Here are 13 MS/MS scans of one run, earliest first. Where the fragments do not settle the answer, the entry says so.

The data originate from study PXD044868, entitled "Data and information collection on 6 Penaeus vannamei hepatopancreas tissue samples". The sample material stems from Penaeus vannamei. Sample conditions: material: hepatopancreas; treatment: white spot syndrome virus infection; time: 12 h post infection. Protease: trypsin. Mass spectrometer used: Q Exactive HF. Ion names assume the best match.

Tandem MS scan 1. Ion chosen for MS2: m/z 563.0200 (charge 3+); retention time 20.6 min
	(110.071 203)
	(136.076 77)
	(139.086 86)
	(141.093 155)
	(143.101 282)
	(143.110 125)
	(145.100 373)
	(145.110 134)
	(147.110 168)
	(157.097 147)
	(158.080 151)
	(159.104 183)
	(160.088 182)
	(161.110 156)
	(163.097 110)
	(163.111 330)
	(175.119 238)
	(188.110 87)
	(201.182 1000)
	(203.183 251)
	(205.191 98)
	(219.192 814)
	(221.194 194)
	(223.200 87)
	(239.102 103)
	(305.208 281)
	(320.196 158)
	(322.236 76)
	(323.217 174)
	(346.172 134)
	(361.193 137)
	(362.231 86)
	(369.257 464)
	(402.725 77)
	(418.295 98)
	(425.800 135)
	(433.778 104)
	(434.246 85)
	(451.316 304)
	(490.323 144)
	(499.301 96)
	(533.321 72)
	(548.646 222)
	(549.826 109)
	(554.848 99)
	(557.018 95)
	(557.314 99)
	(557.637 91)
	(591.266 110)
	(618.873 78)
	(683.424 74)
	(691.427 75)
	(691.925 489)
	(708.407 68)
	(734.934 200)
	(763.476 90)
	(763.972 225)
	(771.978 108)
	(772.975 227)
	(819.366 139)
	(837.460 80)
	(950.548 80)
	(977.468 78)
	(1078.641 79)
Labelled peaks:
- b1, 418.295
- b2++, 425.800
- y1, 451.316
- b3++, 490.323
- p-H2O+++, 557.018
- b6++, 618.873
- y5, 837.460
Putative peptide: [iTRAQ8plex]-IK[iTRAQ8plex]EAADK[iTRAQ8plex]
Conf.: 0.45
Lower-ranked matches: [iTRAQ8plex]-K[iTRAQ8plex]LEEAGK[iTRAQ8plex] (confidence 0.15)

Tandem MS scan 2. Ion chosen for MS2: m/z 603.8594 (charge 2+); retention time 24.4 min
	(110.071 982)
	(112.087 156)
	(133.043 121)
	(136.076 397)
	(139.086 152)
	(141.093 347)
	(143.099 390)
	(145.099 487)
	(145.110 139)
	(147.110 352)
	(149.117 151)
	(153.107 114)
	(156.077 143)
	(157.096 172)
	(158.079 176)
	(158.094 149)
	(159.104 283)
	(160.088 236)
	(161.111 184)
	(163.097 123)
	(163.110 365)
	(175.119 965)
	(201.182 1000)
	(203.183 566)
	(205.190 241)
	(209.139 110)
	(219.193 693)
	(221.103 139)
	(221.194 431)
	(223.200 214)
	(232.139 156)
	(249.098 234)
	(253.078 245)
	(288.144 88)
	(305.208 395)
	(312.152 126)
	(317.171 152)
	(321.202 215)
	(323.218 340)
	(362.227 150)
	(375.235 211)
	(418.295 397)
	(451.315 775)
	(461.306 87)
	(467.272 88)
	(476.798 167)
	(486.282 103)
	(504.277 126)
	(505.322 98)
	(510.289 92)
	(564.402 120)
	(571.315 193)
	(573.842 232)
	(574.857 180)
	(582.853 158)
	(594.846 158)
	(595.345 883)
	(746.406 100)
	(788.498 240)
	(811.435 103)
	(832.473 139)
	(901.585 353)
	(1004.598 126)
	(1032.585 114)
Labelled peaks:
- immonium R-NH3, 112.087
- y1-NH3, 158.094
- y1, 175.119
- y3, 375.235
- b1, 461.306
- y4, 504.277
- p-H2O++, 594.846
- p-NH3++, 595.345
- y6, 746.406
- b4, 832.473
- a6, 1004.598
- b6, 1032.585
Putative peptide: [iTRAQ8plex]-RIEESLR
Conf.: 0.30

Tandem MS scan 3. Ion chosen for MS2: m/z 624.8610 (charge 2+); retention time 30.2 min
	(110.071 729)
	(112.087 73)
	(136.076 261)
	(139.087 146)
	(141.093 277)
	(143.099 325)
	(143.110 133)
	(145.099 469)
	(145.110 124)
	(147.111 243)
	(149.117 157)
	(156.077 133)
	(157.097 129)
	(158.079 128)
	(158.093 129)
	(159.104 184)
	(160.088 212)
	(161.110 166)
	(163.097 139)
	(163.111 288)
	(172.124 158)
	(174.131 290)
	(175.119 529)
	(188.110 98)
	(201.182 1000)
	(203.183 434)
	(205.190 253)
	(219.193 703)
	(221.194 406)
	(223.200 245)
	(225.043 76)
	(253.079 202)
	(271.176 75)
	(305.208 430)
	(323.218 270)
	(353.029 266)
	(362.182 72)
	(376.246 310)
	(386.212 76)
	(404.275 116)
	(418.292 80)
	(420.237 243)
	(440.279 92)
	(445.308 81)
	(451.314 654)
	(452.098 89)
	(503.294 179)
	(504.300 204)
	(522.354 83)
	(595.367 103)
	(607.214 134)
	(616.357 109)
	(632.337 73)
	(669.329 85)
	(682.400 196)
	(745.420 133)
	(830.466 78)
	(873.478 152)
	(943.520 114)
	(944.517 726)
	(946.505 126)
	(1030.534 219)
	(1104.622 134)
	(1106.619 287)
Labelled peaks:
- immonium R-NH3, 112.087
- y1-NH3, 158.093
- y1, 175.119
- y2-NH3, 271.176
- b1, 376.246
- y4, 503.294
- p-NH3++, 616.357
- y5, 632.337
- y6, 745.420
- y7, 873.478
- b6-H2O, 943.520
Putative peptide: [iTRAQ8plex]-AQLESQLR
Conf.: 0.90
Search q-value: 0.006

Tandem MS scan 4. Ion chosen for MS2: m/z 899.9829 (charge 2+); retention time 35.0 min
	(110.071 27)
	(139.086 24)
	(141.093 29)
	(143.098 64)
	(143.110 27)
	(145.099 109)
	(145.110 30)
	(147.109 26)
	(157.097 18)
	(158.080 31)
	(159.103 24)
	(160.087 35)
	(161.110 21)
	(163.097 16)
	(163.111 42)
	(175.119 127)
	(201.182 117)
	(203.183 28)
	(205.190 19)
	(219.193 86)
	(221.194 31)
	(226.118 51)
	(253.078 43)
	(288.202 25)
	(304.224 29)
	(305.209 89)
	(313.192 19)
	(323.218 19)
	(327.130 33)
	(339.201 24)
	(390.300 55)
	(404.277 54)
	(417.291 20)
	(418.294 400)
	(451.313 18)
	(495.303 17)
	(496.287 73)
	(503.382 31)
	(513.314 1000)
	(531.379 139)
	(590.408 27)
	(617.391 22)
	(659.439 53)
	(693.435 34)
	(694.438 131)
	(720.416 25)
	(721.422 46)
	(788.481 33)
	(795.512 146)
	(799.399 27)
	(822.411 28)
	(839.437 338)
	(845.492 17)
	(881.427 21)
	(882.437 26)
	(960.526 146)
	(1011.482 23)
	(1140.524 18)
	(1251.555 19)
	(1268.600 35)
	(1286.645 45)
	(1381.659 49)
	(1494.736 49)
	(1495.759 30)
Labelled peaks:
- y1, 175.119
- internal-PQ, 226.118
- y2, 288.202
- whole tag, 305.209
- internal-DPN, 327.130
- internal-PQL, 339.201
- a1, 390.300
- b1, 418.294
- y4-H2O, 495.303
- y4-NH3, 496.287
- a2, 503.382
- y4, 513.314
- b2, 531.379
- b3, 659.439
- b4, 788.481
- y7-NH3, 822.411
- y7, 839.437
- b5, 845.492
- b6, 960.526
- y9, 1011.482
- y10, 1140.524
- y11-NH3, 1251.555
- y11, 1268.600
- b9, 1286.645
- y12, 1381.659
- b11-NH3, 1494.736
Putative peptide: [iTRAQ8plex]-LIQEGDPNDPQLR
Conf.: 0.99
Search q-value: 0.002

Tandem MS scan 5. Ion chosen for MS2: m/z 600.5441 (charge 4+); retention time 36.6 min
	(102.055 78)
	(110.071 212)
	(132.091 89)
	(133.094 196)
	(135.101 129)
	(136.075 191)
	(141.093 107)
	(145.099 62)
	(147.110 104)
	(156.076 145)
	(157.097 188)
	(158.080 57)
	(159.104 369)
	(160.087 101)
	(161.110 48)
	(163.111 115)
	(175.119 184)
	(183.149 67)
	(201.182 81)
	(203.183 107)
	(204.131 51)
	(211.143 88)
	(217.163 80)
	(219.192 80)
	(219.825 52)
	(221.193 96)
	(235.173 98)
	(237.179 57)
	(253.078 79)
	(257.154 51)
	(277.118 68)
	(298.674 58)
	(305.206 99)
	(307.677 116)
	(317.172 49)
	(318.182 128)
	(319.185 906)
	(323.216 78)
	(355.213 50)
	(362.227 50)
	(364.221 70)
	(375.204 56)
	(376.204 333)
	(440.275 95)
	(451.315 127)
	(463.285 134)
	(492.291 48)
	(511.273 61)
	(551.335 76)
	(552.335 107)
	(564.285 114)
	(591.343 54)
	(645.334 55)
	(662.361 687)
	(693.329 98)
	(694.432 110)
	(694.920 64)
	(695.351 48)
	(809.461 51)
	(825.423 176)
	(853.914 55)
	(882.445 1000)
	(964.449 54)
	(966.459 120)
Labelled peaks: -
Putative peptide: unknown

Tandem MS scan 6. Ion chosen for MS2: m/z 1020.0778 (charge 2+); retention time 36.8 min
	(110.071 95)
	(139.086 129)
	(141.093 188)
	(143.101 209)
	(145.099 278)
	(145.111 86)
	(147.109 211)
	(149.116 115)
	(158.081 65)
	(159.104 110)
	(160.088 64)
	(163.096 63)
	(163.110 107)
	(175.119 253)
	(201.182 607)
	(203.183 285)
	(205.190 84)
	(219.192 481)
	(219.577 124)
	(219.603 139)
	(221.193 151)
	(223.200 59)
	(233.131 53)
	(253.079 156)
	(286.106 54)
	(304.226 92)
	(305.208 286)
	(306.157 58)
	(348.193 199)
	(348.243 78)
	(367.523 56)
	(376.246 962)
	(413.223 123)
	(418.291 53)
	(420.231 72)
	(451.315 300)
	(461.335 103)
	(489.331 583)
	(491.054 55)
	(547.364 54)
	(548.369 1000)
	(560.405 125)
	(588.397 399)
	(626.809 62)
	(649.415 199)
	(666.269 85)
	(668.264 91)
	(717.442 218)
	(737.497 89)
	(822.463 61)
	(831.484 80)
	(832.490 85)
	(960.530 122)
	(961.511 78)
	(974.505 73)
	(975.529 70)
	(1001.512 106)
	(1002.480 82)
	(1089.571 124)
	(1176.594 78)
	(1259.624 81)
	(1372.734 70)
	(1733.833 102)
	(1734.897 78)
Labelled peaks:
- b1, 376.246
- y1, 451.315
- a2, 461.335
- b2, 489.331
- y2, 548.369
- a3, 560.405
- b3, 588.397
- y3, 649.415
- b4, 717.442
- b5, 831.484
- b5 isotope, 832.490
- b6, 960.530
- b7, 1089.571
- b8, 1176.594
- b9-H2O, 1259.624
- b10-H2O, 1372.734
Putative peptide: [iTRAQ8plex]-ALVENEESTLTPK[iTRAQ8plex]
Conf.: 0.99
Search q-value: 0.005

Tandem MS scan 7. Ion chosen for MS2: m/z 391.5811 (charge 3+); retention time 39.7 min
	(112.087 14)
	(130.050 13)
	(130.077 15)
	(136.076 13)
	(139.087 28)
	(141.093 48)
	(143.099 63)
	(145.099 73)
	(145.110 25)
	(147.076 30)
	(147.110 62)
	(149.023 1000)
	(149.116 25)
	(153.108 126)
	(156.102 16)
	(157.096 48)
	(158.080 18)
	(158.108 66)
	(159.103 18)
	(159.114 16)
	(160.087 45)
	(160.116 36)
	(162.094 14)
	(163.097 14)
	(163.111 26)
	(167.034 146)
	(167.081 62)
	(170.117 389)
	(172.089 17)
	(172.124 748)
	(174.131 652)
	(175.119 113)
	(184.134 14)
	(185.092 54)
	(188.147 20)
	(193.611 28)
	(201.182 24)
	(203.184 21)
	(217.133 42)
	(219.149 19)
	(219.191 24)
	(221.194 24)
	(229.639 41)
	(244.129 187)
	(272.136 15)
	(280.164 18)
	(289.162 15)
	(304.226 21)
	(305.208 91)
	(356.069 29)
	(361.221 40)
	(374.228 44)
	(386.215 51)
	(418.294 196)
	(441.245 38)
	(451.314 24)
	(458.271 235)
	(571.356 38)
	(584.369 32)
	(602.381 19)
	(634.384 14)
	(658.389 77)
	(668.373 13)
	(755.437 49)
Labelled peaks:
- immonium R-NH3, 112.087
- y1, 175.119
- y4++, 229.639
- y3, 361.221
- b1, 418.294
- y4-NH3, 441.245
- y4, 458.271
- y5, 571.356
- b3-H2O, 584.369
- b3, 602.381
- y6, 658.389
- y7, 755.437
Putative peptide: [iTRAQ8plex]-IPSLPSVR
Conf.: 0.85
Lower-ranked matches: [iTRAQ8plex]-LPSLPSVR (confidence 0.05)
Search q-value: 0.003

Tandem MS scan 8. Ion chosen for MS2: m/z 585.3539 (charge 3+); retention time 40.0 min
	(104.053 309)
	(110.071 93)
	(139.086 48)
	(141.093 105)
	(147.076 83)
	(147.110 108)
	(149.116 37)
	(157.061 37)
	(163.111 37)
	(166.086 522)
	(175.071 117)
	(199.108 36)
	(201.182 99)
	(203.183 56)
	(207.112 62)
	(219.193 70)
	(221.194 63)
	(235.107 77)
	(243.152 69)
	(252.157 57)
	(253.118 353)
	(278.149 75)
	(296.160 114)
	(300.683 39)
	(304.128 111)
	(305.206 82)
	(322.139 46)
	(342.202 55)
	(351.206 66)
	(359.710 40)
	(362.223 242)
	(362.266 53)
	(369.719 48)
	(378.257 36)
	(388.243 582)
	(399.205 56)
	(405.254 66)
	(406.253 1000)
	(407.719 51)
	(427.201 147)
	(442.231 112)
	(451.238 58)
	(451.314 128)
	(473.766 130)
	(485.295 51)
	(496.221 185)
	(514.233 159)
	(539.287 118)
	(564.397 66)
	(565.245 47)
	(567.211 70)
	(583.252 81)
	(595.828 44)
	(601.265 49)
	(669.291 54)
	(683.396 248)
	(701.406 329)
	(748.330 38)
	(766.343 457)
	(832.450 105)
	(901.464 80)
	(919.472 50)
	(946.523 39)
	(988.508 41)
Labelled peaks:
- immonium M, 104.053
- b3++, 359.710
- y1, 451.314
- b5++, 473.766
- b6++, 539.287
- y2, 564.397
- b7++, 595.828
- b5, 946.523
Putative peptide: [iTRAQ8plex]-RQEVEMLLK[iTRAQ8plex]
Conf.: 0.50

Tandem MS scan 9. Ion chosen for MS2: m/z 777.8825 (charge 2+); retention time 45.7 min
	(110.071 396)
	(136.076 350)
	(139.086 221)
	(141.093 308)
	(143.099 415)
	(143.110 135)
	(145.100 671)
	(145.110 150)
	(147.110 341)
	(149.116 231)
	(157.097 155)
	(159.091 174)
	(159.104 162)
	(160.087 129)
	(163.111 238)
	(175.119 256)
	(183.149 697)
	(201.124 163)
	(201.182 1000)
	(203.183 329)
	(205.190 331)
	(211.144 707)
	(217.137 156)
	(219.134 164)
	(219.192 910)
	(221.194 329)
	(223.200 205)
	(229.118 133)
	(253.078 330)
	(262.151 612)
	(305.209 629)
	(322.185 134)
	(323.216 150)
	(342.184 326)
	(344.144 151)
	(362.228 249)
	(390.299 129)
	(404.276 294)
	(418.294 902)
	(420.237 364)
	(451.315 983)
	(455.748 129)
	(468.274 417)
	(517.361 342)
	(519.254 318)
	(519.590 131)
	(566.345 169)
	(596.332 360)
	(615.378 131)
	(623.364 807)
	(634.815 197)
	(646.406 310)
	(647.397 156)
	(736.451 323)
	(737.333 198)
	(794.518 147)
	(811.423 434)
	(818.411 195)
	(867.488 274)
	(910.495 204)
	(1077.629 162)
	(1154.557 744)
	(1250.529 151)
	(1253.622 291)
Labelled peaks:
- immonium W, 159.091
- y1, 175.119
- y2, 262.151
- whole tag, 305.209
- b1, 420.237
- y5, 519.254
- b4, 737.333
- y7, 818.411
Putative peptide: [iTRAQ8plex]-DMADWLAADSR
Conf.: 0.60
Likely also present: [iTRAQ8plex]-YQSQVEDVPIMIGDK[iTRAQ8plex], charge 3, m/z 777.43; its peaks: y1 451.315, y2 566.345, b2 596.332, y3 623.364, y4 736.451, b4 811.423, y5 867.488, b5 910.495, y7 1077.629, b7 1154.557, b8 1253.622

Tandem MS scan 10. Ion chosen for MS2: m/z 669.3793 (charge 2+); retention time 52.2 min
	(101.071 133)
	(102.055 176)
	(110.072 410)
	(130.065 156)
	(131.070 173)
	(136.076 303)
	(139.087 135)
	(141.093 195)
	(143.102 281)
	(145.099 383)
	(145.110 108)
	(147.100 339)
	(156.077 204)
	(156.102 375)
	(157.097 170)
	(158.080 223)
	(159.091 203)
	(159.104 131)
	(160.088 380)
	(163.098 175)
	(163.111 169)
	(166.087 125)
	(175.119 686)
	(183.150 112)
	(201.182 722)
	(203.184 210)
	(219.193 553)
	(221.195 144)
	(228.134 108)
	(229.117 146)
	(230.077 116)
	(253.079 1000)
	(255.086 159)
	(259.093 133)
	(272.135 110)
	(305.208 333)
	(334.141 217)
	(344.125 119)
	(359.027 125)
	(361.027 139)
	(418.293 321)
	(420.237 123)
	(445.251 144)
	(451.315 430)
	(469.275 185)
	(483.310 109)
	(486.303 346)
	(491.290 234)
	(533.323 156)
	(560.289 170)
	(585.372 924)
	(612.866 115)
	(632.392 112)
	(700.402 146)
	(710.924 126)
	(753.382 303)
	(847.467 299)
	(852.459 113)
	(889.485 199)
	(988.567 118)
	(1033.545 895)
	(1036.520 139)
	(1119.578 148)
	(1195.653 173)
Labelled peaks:
- immonium W, 159.091
- y1, 175.119
- y4-NH3, 469.275
- y4, 486.303
- b1, 491.290
- y5, 585.372
- y6, 700.402
- b3, 753.382
- y7, 847.467
- b4, 852.459
Putative peptide: [iTRAQ8plex]-WFDVPLTR
Conf.: 0.70

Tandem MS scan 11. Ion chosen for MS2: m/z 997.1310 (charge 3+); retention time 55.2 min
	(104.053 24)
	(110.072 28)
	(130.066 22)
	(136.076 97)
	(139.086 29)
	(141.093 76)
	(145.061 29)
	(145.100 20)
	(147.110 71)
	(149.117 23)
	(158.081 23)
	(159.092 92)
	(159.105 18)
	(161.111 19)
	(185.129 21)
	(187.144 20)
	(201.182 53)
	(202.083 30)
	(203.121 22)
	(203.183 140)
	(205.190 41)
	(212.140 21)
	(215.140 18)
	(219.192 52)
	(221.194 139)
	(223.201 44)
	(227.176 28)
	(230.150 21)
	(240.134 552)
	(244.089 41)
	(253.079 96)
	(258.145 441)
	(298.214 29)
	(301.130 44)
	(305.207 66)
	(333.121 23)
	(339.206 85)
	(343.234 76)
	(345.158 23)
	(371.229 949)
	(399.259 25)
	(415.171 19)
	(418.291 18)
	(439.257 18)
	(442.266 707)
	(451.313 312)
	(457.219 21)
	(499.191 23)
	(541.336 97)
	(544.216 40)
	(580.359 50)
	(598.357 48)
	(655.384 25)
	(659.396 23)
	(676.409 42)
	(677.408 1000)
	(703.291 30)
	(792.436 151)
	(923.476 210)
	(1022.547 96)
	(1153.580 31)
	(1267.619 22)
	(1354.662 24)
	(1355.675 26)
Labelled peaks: -
Putative peptide: not identified

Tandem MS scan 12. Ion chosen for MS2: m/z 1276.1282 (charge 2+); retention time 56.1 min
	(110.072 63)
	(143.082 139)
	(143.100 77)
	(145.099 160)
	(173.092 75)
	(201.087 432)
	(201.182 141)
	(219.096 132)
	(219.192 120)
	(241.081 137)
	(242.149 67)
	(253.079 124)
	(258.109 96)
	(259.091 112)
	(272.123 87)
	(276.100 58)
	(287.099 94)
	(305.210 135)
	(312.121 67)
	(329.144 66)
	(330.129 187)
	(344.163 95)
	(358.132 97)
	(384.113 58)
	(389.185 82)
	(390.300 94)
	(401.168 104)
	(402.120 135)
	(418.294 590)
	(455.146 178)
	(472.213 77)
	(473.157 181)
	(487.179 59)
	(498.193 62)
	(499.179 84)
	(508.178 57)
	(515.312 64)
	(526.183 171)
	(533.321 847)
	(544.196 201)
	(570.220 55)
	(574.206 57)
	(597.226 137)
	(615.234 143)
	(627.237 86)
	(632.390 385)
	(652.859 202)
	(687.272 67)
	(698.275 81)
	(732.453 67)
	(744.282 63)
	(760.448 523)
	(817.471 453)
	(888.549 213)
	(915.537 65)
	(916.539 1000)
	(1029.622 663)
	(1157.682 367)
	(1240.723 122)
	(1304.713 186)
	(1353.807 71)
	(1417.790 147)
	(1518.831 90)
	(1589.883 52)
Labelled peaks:
- internal-AA, 143.082
- internal-TA, 173.092
- y2-H2O, 201.087
- y2, 219.096
- internal-EE-H2O, 241.081
- internal-IQ, 242.149
- internal-DAA, 258.109
- internal-EE, 259.091
- internal-AAE, 272.123
- internal-QM[Oxidation], 276.100
- internal-GGGD, 287.099
- whole tag, 305.210
- internal-DAAA, 329.144
- y3-H2O, 330.129
- internal-IQM[Oxidation], 389.185
- a1, 390.300
- y4-H2O, 401.168
- b1, 418.294
- b2-H2O, 515.312
- b2, 533.321
- b3, 632.390
- a4, 732.453
- b4, 760.448
- b5, 817.471
- b6, 916.539
- b7, 1029.622
- b8, 1157.682
- b9-CH4SO, 1240.723
- b9, 1304.713
- b10-CH4SO, 1353.807
- b10, 1417.790
- b11, 1518.831
- b12, 1589.883
Putative peptide: [iTRAQ8plex]-IDVQGVIQM[Oxidation]LTAGGGDDAAAEEA
Conf.: 0.99
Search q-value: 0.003

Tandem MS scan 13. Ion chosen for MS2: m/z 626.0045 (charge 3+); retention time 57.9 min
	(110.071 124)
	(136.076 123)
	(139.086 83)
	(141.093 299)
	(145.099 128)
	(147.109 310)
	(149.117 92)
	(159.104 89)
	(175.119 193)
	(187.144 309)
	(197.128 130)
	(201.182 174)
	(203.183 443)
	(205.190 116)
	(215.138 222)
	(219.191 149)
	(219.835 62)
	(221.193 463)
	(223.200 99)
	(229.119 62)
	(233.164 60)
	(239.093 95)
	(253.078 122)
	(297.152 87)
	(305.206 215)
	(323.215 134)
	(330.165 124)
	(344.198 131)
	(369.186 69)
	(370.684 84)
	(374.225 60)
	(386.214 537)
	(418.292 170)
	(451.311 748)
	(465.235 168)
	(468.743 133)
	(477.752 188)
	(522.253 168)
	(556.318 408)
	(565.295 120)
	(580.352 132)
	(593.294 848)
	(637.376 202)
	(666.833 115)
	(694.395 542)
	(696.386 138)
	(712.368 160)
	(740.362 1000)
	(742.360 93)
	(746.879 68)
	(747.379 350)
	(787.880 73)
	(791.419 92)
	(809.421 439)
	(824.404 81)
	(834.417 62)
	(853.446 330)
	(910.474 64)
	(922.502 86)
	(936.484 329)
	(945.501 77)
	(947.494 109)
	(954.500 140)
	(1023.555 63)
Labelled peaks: -
Putative peptide: no reliable match